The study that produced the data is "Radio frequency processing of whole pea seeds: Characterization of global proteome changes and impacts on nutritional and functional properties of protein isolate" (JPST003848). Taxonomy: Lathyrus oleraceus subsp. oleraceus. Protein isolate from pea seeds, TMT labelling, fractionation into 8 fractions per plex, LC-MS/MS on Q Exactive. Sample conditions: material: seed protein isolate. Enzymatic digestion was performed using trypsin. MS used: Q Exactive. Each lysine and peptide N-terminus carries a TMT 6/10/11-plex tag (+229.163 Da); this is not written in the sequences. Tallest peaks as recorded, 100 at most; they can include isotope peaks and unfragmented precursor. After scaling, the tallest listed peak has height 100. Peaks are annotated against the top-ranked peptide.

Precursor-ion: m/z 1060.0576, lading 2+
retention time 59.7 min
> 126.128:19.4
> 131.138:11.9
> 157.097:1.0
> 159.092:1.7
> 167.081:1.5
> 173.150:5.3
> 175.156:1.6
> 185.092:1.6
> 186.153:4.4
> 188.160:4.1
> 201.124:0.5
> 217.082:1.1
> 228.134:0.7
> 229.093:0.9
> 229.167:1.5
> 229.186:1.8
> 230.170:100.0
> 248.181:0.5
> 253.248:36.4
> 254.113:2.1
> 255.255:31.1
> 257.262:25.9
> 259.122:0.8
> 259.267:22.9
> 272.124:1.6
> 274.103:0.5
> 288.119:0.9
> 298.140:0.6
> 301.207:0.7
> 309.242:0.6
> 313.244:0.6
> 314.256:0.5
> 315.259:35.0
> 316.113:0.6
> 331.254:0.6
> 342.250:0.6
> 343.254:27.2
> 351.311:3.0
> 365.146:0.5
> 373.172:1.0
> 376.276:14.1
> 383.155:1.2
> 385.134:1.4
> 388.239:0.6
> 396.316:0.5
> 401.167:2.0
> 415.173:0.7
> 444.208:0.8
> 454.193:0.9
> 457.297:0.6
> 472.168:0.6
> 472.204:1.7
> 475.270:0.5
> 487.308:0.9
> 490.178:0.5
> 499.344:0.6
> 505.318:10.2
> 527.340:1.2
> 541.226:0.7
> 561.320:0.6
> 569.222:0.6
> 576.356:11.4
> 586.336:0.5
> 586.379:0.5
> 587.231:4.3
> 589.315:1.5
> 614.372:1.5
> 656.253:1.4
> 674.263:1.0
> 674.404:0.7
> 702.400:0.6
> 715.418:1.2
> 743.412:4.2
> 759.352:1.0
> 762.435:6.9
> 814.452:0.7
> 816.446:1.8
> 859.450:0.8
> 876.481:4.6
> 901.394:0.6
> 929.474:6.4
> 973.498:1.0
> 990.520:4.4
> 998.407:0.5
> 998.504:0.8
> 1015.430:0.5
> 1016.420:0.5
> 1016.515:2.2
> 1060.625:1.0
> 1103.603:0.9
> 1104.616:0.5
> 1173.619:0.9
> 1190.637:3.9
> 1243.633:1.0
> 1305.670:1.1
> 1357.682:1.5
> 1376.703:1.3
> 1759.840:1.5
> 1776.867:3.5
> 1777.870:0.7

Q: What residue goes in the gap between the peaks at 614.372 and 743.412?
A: Peak-to-peak difference 129.040; matches glutamate (E), residue mass 129.043.

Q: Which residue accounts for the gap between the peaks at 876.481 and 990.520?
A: The residue mass of asparagine (N) is 114.043, which matches the gap of 114.039.

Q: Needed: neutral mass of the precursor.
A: First m/z − 1.00728, then × 2: 2118.101 Da.

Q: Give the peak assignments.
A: 376.276 y1, 505.318 y2, 576.356 y3, 762.435 y4, 876.481 y5, 990.520 y6, 1103.603 y7, 1190.637 y8, 1305.670 y9, 1376.703 y10, 1776.867 y14, 343.254 b1, 527.340 b3, 614.372 b4, 743.412 b5, 814.452 b6, 929.474 b7, 1016.515 b8, 1243.633 b10, 1357.682 b11, 487.308 y2-18, 859.450 y5-17, 973.498 y6-17, 1173.619 y8-17, 1759.840 y14-17, 998.504 b8-18, 315.259 a1, 499.344 a3, 586.379 a4, 715.418 a5, 254.113 int PSS-18, 272.124 int PSS, 274.103 int ADS, 288.119 int SEA, 316.113 int EAD, 401.167 int PSSE, 415.173 int NNW, 472.204 int PSSEA, 587.231 int PSSEAD, 159.092 immonium W, 230.170 tag ion, 126.128 tag reporter, 131.138 tag reporter, 1104.616 y7 13C, 1777.870 y14 13C

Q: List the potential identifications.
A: IPSSEADSLNNWAEK [very high]

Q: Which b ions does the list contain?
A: b1, b3, b4, b5, b6, b7, b8, b10 and b11.

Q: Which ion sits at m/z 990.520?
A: The ion y6 gives the peak at m/z 990.520; it corresponds to the last 6 residues (NNWAEK), charge 1+.

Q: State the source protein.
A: Phytocyanin domain-containing protein (KIW84_051134, A0A9D4WNC8, Pisum sativum), residues 38 to 52.

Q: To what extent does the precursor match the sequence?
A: The theoretical m/z is 1060.0572, which gives an error of +0.4 ppm.